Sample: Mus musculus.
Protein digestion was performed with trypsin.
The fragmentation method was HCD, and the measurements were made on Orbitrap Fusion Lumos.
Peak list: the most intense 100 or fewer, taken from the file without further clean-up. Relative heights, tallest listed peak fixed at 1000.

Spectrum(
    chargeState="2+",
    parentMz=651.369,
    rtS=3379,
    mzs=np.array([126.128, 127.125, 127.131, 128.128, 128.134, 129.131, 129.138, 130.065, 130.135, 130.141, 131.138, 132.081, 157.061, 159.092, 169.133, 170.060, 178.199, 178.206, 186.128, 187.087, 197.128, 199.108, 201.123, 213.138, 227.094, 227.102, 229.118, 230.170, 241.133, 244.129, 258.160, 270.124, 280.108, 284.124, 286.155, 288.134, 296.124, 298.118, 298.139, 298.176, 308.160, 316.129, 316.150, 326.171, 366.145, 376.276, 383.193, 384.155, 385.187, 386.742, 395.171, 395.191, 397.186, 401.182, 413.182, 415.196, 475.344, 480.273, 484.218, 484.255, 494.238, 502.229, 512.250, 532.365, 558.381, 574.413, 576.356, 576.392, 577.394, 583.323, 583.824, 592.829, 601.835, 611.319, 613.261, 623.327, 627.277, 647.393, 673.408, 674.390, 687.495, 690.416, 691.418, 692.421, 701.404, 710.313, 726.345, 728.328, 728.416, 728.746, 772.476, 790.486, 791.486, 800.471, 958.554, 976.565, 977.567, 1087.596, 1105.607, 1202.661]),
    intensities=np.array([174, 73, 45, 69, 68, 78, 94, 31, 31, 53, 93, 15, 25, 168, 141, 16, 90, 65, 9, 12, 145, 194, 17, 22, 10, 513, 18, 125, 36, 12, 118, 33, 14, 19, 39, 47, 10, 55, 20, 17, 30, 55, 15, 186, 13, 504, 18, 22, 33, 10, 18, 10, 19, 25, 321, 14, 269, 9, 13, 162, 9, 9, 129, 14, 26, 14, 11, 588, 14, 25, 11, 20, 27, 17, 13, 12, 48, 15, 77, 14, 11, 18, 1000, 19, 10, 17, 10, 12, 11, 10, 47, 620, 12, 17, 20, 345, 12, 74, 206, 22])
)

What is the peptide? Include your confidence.
1) VPEWVDTVK(+229.16), probability 99%

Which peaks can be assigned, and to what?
{"126.128": "reporter ion", "127.125": "reporter ion", "127.131": "reporter ion", "128.128": "reporter ion", "128.134": "reporter ion", "129.131": "reporter ion", "129.138": "reporter ion", "130.135": "reporter ion", "130.141": "reporter ion", "131.138": "reporter ion", "159.092": "Imm-W", "169.133": "a2", "197.128": "b2", "199.108": "int. PE-CO", "201.123": "int. TV", "227.102": "int. PE", "230.170": "tag ion", "258.160": "int. WV-CO", "286.155": "int. WV", "288.134": "int. EW-CO", "298.118": "int. EW-H2O", "298.139": "int. VDT-H2O", "298.176": "a3", "308.160": "b3-H2O", "316.129": "int. EW", "316.150": "int. VDT", "326.171": "b3", "376.276": "y1", "386.742": "y5-H2O++", "395.171": "int. PEW-H2O", "397.186": "int. EWV-H2O", "401.182": "int. WVD", "413.182": "int. PEW", "415.196": "int. EWV", "475.344": "y2", "480.273": "y6-NH3++", "484.255": "a4", "494.238": "b4-H2O", "502.229": "int. WVDT", "512.250": "b4", "558.381": "y3-H2O", "576.392": "y3", "577.394": "y3 iso1", "583.323": "a5", "592.829": "y8-H2O++", "601.835": "y8++", "611.319": "b5", "627.277": "int. PEWVD", "673.408": "y4-H2O", "674.390": "y4-NH3", "691.418": "y4", "692.421": "y4 iso1", "726.345": "b6", "728.328": "int. PEWVDT", "772.476": "y5-H2O", "790.486": "y5", "791.486": "y5 iso1", "958.554": "y6-H2O", "976.565": "y6", "977.567": "y6 iso1", "1087.596": "y7-H2O", "1105.607": "y7", "1202.661": "y8"}

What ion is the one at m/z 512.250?
Peak m/z 512.250 -> b4: the first 4 residues (VPEW), charge 1+.